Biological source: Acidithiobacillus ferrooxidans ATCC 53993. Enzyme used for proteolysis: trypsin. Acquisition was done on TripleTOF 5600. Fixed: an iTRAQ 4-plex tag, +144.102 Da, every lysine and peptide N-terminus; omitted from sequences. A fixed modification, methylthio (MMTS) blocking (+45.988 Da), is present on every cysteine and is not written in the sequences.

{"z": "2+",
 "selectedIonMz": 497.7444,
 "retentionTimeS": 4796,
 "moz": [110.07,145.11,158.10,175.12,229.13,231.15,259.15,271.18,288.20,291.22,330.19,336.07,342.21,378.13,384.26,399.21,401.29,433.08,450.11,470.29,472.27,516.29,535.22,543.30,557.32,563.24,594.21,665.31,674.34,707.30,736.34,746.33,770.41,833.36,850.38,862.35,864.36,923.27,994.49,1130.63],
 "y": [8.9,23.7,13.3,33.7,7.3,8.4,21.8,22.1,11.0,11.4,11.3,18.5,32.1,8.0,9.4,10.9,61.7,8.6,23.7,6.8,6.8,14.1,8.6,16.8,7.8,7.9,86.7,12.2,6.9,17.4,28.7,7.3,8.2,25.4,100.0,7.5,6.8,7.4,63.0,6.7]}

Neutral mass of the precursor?
The calculation (m/z − 1.00728) × 2 returns 993.474 Da.

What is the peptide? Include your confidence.
NACDLLR (confident)

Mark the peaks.
y(1)-NH3	158.10
y(1)	175.12
b(1)	259.15
y(2)-NH3	271.18
y(2)	288.20
b(2)	330.19
y(3)-NH3	384.26
y(3)	401.29
b(4)	594.21
y(5)	665.31
b(5)	707.30
y(6)	736.34
prec	994.49